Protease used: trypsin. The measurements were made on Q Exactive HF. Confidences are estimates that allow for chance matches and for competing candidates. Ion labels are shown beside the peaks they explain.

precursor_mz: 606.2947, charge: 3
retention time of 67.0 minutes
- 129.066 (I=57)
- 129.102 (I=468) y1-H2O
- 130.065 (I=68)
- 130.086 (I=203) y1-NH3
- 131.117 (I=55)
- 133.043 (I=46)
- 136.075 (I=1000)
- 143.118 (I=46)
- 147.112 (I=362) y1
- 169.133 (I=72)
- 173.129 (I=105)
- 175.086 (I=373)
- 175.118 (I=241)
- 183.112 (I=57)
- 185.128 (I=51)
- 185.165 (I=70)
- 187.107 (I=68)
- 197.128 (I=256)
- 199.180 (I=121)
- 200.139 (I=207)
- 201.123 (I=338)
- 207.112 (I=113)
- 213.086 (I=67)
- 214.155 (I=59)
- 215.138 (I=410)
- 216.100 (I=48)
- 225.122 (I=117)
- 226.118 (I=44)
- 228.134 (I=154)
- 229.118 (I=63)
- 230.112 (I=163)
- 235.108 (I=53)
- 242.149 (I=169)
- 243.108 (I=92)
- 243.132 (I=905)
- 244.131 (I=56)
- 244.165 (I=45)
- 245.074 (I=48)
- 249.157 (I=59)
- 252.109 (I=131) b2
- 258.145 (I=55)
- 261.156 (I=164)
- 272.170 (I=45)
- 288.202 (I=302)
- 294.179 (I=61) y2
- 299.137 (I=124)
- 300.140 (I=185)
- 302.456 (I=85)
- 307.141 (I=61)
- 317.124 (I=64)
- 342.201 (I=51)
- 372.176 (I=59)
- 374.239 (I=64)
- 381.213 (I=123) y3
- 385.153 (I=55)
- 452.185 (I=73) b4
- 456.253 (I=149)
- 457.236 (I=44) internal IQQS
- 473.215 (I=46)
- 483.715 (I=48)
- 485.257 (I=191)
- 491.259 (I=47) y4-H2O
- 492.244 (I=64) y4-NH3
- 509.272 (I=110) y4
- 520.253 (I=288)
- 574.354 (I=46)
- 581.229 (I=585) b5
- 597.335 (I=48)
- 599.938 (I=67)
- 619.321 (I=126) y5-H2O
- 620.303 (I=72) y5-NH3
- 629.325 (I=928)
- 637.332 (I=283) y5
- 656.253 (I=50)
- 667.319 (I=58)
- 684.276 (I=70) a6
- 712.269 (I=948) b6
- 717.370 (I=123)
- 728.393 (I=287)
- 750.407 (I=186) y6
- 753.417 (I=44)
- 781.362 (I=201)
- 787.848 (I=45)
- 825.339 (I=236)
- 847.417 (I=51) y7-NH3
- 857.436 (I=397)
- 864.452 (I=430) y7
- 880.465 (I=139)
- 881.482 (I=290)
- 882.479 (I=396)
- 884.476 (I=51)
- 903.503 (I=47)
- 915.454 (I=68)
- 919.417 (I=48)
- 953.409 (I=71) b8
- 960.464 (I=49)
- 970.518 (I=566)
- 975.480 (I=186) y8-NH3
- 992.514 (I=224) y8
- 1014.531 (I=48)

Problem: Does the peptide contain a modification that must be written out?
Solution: No reportable modification.

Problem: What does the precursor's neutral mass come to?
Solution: 1815.862 Da, obtained as 3 × (m/z − 1.00728).

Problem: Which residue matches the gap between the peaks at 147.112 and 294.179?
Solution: The residue matching the gap of 147.067 is phenylalanine (F), residue mass 147.068.

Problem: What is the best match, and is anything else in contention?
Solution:
1. HNAEEMIQNIQQSFK	firm, 99%

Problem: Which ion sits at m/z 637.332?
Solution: m/z 637.332: y5, the last 5 residues (QQSFK), charge 1+.

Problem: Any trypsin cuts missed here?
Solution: No site was missed.

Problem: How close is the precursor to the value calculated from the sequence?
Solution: Calculation gives m/z 606.2931, hence an error of +2.7 ppm.